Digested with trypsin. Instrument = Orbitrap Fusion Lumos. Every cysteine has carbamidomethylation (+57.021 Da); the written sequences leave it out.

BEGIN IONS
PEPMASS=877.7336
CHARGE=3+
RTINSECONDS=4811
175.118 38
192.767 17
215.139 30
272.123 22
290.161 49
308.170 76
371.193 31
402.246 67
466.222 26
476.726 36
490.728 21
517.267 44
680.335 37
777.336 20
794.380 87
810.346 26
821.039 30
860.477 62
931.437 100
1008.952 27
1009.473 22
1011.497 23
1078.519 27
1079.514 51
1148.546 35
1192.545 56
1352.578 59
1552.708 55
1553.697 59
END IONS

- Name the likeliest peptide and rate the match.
  GIHFCHDLVSLCNFHNYDNLR
Match confidence: very strong, 99%

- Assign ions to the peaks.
  y1 at 175.12 | y3 at 402.25 | y4 at 517.27 | y5 at 680.34 | y6 at 794.38 | y7 at 931.44 | y7^2 at 466.22 | y8 at 1078.52 | y9 at 1192.55 | y10 at 1352.58 | y12 at 1552.71 | y16^2 at 1008.95 | y19^3 at 821.04 | b3 at 308.17 | b8^2 at 490.73 | b9 at 1079.51 | b13 at 1553.70 | b3-H2O at 290.16 | b10-H2O at 1148.55